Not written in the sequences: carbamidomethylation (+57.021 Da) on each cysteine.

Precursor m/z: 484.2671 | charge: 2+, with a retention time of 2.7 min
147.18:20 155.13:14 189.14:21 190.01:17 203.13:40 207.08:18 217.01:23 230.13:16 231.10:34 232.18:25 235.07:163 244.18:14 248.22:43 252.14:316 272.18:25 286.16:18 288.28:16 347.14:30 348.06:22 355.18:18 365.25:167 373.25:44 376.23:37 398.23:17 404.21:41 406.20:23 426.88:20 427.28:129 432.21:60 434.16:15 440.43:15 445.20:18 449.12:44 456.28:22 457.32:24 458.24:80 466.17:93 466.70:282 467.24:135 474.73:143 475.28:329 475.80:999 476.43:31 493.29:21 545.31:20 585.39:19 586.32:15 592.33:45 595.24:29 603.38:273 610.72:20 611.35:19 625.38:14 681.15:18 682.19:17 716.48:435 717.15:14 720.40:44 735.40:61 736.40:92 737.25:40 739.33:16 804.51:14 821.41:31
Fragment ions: [(147.18, "y1"), (248.22, "y2"), (376.23, "y3"), (603.38, "y5"), (716.48, "y6"), (427.28, "y7++"), (252.14, "b2"), (365.25, "b3"), (493.29, "b4"), (592.33, "b5"), (720.40, "b6"), (821.41, "b7"), (231.10, "y2-NH3"), (457.32, "y4-H2O"), (458.24, "y4-NH3"), (235.07, "b2-NH3"), (347.14, "b3-H2O")]
Peptide: NHIQVQTK (confidence 0.99)
Modifications: none
Precursor error: -5.2 ppm
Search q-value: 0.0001
Protein match: Eukaryotic translation initiation factor 3 subunit A (AB1Y20_015703, A0AB34JZA6)
Protein's organism: Prymnesium parvum
Observed mass: 966.520 Da
Order taken from the database: none

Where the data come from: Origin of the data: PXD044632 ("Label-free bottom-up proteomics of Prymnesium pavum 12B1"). The sample derives from Prymnesium parvum. The sample: strain: 12B1; material: lyophilized cell pellet; extract: tryptic peptides (urea/SDS lysate). Protein digestion was performed with trypsin. Acquisition: CID on Orbitrap Fusion. Fragment m/z values are accurate only to about 0.5.